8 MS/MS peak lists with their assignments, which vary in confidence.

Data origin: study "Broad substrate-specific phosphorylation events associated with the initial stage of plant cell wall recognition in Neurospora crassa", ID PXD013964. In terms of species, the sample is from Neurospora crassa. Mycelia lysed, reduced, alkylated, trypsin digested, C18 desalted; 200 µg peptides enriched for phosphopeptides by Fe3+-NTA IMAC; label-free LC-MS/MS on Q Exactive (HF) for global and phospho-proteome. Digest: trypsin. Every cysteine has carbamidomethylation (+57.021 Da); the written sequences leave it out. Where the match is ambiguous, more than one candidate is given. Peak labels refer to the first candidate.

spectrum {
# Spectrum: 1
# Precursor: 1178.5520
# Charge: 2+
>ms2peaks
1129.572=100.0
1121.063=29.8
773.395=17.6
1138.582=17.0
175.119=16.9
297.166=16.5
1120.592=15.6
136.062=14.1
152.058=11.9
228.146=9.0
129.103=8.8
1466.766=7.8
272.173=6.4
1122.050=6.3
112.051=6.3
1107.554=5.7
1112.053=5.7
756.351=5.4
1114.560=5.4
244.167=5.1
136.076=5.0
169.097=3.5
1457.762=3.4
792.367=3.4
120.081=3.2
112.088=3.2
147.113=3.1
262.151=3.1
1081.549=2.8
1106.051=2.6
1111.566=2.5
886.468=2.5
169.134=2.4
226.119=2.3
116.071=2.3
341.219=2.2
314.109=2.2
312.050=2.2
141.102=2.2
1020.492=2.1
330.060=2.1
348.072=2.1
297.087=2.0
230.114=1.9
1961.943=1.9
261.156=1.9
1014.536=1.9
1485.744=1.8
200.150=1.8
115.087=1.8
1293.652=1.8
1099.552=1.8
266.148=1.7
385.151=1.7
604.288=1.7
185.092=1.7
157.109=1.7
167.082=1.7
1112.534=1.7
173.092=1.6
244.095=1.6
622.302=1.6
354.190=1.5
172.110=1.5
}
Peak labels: 112.088 [Imm-R-NH3]; 136.076 [Imm-Y]; 157.109 [y(1)-H2O]; 167.082 [internal-PS-H2O]; 175.119 [y(1)]; 185.092 [internal-PS]; 200.150 [a(2)]; 226.119 [internal-PQ]; 228.146 [b(2)]; 262.151 [y(2)]; 297.166 [b(3)-H3PO4]; 354.190 [b(4)-H3PO4]; 604.288 [b(6)-H3PO4]; 756.351 [y(7)-NH3]; 773.395 [y(7)]; 792.367 [b(14)²⁺]; 886.468 [y(8)]; 1014.536 [y(9)]; 1129.572 [p-H3PO4²⁺]; 1466.766 [y(13)]; 1485.744 [b(14)-H3PO4]; 1961.943 [y(18)]
ID: RAS[+79.9663]GSYSTPQNIQIPSQQASR
Match probability: 75%
Alternative assignments: RASGSYST[+79.9663]PQNIQIPSQQASR - 10%; RASGSYS[+79.9663]TPQNIQIPSQQASR - 10%
The fragments leave the site open.
Protein: Oxysterol binding protein 1 (NCU00579, V5IQK7)

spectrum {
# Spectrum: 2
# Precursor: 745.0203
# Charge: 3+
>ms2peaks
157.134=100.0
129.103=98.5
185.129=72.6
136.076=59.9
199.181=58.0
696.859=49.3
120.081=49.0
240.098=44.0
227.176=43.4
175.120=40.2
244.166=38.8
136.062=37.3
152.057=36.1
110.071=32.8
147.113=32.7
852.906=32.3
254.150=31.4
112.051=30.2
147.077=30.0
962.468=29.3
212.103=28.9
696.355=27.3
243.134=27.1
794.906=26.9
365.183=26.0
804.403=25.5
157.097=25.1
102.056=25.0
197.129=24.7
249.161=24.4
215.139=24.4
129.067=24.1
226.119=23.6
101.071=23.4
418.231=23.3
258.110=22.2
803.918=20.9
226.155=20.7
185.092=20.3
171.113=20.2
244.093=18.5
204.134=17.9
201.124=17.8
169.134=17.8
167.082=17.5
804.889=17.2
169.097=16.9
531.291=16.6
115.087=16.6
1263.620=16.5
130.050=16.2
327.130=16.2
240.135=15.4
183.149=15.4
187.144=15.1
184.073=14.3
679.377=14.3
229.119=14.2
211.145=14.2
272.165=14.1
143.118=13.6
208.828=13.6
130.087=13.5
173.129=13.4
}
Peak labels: 101.071 [Imm-Q]; 102.056 [Imm-E]; 110.071 [Imm-H]; 129.103 [y(1)-H2O]; 130.087 [y(1)-NH3]; 147.113 [y(1)]; 157.097 [y(3)-H2O²⁺]; 157.134 [a(2)]; 185.129 [b(2)]; 226.155 [y(2)-H2O]; 244.166 [y(2)]; 418.231 [y(4)]; 803.918 [y(16)-H3PO4²⁺]; 852.906 [y(16)²⁺]
ID: ALEQSPPLASSHQSS[+79.9663]SKSSPK
Match probability: 25%
Alternative assignments: ALEQSPPLASSHQS[+79.9663]SSKSSPK - 25%; ALEQSPPLASSHQSSS[+79.9663]KSSPK - 20%; ALEQSPPLAS[+79.9663]SHQSSSKSSPK - 10%
The fragments leave the site open.

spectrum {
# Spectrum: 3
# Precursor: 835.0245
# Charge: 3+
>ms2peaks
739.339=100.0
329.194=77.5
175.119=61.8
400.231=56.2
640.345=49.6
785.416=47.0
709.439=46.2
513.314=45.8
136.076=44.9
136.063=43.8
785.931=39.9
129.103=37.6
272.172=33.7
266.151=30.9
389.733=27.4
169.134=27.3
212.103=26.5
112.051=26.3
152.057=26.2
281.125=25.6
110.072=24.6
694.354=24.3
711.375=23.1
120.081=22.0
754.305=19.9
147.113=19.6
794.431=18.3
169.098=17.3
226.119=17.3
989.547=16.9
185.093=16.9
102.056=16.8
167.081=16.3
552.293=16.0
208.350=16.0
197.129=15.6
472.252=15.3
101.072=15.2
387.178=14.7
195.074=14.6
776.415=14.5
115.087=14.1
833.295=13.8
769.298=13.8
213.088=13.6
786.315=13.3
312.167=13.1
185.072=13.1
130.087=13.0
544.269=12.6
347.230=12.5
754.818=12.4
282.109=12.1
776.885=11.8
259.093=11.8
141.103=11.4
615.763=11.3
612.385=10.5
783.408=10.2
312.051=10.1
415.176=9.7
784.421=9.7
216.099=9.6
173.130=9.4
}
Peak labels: 101.072 [Imm-Q]; 102.056 [Imm-E]; 136.076 [Imm-Y]; 175.119 [y(1)]; 195.074 [b(2)-NH3]; 212.103 [b(2)]; 266.151 [internal-PAP]; 281.125 [b(3)-H2O]; 282.109 [b(3)-NH3]; 472.252 [y(4)]; 640.345 [y(6)]; 694.354 [y(7)-NH3]; 711.375 [y(7)]
ID: NPSSQS[+79.9663]LNSVGDYS[+79.9663]PVAPAPAER
Match probability: 20%
Alternative assignments: NPSSQSLNS[+79.9663]VGDYS[+79.9663]PVAPAPAER - 15%; NPSS[+79.9663]QSLNSVGDYS[+79.9663]PVAPAPAER - 10%; NPS[+79.9663]SQSLNSVGDYS[+79.9663]PVAPAPAER - 5%
The fragments leave the site open.

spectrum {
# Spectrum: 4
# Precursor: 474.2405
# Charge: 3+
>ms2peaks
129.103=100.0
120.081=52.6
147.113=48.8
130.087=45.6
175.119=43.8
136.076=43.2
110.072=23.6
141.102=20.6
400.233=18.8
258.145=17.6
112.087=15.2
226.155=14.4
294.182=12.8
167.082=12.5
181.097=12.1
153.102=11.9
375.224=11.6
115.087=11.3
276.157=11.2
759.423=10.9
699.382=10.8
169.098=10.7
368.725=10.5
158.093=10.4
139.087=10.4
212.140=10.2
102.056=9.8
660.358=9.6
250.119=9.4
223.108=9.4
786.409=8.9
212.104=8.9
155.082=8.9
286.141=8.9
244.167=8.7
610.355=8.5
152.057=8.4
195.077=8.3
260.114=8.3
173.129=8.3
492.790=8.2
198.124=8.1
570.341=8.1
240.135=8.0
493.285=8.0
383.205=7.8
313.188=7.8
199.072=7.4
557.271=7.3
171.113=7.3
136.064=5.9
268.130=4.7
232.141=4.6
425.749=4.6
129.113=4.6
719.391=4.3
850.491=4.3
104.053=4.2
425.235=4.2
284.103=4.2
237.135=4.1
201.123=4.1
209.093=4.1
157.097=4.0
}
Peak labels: 102.056 [Imm-E]; 129.103 [y(1)-H2O]; 130.087 [y(1)-NH3]; 141.102 [a(2)]; 147.113 [y(1)]; 169.098 [b(2)]; 258.145 [y(2)-H2O]; 276.157 [y(2)]; 286.141 [internal-VDA]; 375.224 [y(3)]; 492.790 [y(9)²⁺]; 610.355 [internal-PKVDAV]; 660.358 [y(6)]; 759.423 [y(7)]
ID: APST[+79.9663]PKVDAVVEK
Match probability: 60%
Alternative assignments: APS[+79.9663]TPKVDAVVEK - 35%
The fragments leave the site open.
Protein: Mitochondrial phosphate carrier protein (NCU05390, Q1K8S4)

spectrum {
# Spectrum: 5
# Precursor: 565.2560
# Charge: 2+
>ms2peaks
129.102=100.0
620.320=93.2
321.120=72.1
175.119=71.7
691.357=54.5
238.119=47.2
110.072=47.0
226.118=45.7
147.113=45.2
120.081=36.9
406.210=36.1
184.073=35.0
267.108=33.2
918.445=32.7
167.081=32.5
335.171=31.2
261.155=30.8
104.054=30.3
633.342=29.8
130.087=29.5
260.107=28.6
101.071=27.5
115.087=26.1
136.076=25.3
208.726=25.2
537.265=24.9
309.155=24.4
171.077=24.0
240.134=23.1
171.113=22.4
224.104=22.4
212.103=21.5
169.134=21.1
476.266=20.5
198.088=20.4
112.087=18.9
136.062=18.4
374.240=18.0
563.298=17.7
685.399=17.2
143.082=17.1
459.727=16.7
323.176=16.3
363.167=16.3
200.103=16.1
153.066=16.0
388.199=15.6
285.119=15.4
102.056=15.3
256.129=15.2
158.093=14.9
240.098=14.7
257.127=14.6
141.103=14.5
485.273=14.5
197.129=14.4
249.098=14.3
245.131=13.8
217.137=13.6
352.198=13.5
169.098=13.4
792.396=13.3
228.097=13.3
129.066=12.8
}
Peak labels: 104.054 [Imm-M]; 112.087 [Imm-R-NH3]; 158.093 [y(1)-NH3]; 171.113 [b(2)]; 175.119 [y(1)]; 240.134 [b(3)-H3PO4]; 459.727 [y(10)-H3PO4²⁺]; 476.266 [y(4)]; 563.298 [y(5)]; 620.320 [y(6)]; 691.357 [y(7)]; 918.445 [y(10)-H3PO4]
ID: LGS[+79.9663]TAGSMGLR
Match probability: 98%
Theoretical neutral mass: 1128.4999 Da
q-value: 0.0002
Protein: MINDY deubiquitinase domain-containing protein (NCU03336, Q1K531)
Residues whose order the peaks leave open: L1-G2, S3-T4, M8-L10

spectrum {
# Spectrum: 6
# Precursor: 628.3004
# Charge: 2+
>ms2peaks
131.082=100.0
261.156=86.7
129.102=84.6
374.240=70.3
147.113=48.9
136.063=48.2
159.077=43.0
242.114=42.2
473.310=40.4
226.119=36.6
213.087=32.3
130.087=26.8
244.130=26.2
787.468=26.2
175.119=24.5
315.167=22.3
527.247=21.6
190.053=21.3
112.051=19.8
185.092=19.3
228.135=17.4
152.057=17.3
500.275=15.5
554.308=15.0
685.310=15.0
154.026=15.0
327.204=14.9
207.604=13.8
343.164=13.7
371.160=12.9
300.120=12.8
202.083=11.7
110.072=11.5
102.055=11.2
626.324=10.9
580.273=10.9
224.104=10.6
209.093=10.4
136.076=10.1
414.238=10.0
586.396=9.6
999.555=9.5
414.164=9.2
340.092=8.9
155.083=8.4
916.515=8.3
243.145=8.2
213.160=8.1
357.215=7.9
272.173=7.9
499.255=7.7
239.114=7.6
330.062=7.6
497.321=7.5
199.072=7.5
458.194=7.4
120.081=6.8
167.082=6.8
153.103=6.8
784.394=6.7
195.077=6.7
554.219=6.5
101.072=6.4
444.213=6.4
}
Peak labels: 102.055 [Imm-E]; 129.102 [y(1)-H2O]; 130.087 [y(1)-NH3]; 131.082 [a(2)]; 147.113 [y(1)]; 159.077 [b(2)]; 202.083 [internal-SN]; 213.160 [internal-IV]; 228.135 [internal-NI]; 242.114 [b(3)-H3PO4]; 243.145 [y(2)-H2O]; 244.130 [y(2)-NH3]; 261.156 [y(2)]; 315.167 [internal-SNI]; 327.204 [internal-NIV]; 340.092 [b(3)]; 357.215 [y(3)-NH3]; 371.160 [b(4)-H3PO4]; 374.240 [y(3)]; 414.238 [internal-SNIV]; 444.213 [internal-ESNI]; 458.194 [b(5)-H3PO4]; 473.310 [y(4)]; 500.275 [y(9)-H3PO4²⁺]; 586.396 [y(5)]; 685.310 [b(7)-H3PO4]; 784.394 [b(8)-H3PO4]; 787.468 [y(7)]; 916.515 [y(8)]; 999.555 [y(9)-H3PO4]
ID: SAT[+79.9663]ESNIVLNK
Match probability: 99%
Theoretical neutral mass: 1254.5857 Da
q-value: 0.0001
Protein: CBM21 domain-containing protein (NCU08779, U9W3Q8)
Residues whose order the peaks leave open: S1-A2, S5-N6

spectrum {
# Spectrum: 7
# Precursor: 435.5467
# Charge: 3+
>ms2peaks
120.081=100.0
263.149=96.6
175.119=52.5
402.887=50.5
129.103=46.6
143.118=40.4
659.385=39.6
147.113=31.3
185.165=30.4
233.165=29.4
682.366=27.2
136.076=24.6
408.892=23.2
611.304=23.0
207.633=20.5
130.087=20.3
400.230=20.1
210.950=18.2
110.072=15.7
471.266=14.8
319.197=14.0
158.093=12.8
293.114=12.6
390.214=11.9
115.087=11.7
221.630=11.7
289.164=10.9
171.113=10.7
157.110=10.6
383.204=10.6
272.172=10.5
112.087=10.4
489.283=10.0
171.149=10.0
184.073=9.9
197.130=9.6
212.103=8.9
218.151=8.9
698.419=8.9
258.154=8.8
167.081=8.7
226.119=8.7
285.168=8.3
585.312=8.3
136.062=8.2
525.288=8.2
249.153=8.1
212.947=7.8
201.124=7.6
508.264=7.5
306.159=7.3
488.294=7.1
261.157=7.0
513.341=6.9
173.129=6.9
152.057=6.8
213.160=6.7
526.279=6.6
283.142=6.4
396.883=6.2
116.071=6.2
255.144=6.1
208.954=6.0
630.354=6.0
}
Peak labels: 112.087 [Imm-R-NH3]; 157.110 [b(2)²⁺]; 158.093 [y(1)-NH3]; 175.119 [y(1)]; 221.630 [b(3)²⁺]; 263.149 [b(4)-H3PO4²⁺]; 283.142 [internal-PNA]; 285.168 [y(2)-H2O]; 383.204 [y(3)-NH3]; 400.230 [y(3)]; 402.887 [p-H3PO4³⁺]; 471.266 [y(4)]; 525.288 [b(4)-H3PO4]; 585.312 [y(5)]; 682.366 [y(6)]
ID: RRET[+79.9663]PNAPQR
Match probability: 99%
Theoretical neutral mass: 1303.6146 Da
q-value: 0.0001
Protein: cyclin-dependent kinase (prk-6, Q7SB13)
Residues whose order the peaks leave open: P8-Q9

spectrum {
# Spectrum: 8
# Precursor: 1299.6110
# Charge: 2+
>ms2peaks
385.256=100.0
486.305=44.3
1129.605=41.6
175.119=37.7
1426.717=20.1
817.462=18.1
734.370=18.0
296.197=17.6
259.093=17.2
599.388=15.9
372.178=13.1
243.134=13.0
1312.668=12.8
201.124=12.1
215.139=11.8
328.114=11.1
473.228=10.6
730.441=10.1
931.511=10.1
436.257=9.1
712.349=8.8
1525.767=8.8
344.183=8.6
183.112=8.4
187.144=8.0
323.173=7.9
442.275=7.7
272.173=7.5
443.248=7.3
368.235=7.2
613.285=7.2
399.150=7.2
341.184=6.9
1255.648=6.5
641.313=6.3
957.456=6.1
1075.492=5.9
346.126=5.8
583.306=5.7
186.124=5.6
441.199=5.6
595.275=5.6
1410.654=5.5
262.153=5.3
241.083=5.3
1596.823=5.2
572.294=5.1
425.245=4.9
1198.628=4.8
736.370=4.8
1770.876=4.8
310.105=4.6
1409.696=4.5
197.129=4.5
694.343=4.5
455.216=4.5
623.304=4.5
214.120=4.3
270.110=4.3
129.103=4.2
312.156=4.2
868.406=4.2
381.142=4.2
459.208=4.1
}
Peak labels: 175.119 [y(1)]; 183.112 [b(2)-H2O]; 186.124 [internal-VN-CO]; 187.144 [internal-TI-CO]; 197.129 [internal-TI-H2O]; 201.124 [b(2)]; 214.120 [internal-VN]; 215.139 [internal-TI]; 241.083 [internal-EE-H2O]; 243.134 [internal-IE]; 259.093 [internal-EE]; 296.197 [b(3)-H2O]; 328.114 [internal-EES-H2O]; 344.183 [internal-TIE]; 346.126 [internal-EES]; 368.235 [y(3)-NH3]; 372.178 [internal-IEE]; 385.256 [y(3)]; 425.245 [b(4)-H2O]; 443.248 [b(4)]; 459.208 [internal-IEES]; 473.228 [internal-TIEE]; 486.305 [y(4)]; 572.294 [b(5)]; 599.388 [y(5)]; 641.313 [b(6)-H2O]; 712.349 [b(7)-H2O]; 817.462 [y(7)]; 931.511 [y(8)]; 957.456 [b(10)-H2O]; 1129.605 [y(10)]; 1198.628 [y(11)-H3PO4]; 1255.648 [y(12)-H3PO4]; 1312.668 [y(13)-H3PO4]; 1410.654 [y(13)]; 1426.717 [y(14)-H3PO4]; 1525.767 [y(15)-H3PO4]; 1596.823 [y(16)-H3PO4]; 1770.876 [y(18)-H3PO4]
ID: VTIEESASSAVNGGS[+79.9663]PTNSMLTPIR
Match probability: 99%
Theoretical neutral mass: 2597.2044 Da
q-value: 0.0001
Protein: Mevalonate kinase (NCU03633, Q1K7Q1)
Residues whose order the peaks leave open: V1-T2, I3-E4, S6-N12, G13-S15, P16-T17, S19-M20, P23-I24